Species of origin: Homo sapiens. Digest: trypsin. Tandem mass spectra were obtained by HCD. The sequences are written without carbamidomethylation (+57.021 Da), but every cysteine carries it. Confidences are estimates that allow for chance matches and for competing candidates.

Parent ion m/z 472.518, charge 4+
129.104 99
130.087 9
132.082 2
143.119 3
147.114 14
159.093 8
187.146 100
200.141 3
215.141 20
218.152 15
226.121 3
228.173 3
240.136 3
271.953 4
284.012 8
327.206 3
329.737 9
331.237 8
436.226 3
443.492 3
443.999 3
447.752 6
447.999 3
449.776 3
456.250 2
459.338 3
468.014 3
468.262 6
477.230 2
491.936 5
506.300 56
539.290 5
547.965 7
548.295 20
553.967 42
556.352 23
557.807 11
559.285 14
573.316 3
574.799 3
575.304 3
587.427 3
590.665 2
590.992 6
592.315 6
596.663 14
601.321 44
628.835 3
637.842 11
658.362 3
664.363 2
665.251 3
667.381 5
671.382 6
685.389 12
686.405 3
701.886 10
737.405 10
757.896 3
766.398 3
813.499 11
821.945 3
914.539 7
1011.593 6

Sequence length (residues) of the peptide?
16 amino acid residues.

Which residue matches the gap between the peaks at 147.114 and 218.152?
The difference is 71.038, which corresponds to alanine (A), residue mass 71.037.

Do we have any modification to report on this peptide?
No reportable modification.

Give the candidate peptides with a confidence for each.
VKWAKENDEEAKKIAK (99%)

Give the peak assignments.
129.104 [y1-H2O], 130.087 [y1-NH3], 147.114 [y1], 159.093 [imm W], 200.141 [y2-H2O], 218.152 [y2], 228.173 [b2], 329.737 [y6++], 331.237 [y3], 447.752 [y15++++], 447.999 [y15++++ 13C], 449.776 [y8-H2O++], 459.338 [y4], 468.014 [precursor-H2O++++], 468.262 [y12+++], 491.936 [y13+++], 553.967 [y14+++], 573.316 [y10++], 587.427 [y5], 596.663 [y15+++], 628.835 [y11-H2O++], 637.842 [y11++], 701.886 [y12++], 737.405 [y13++]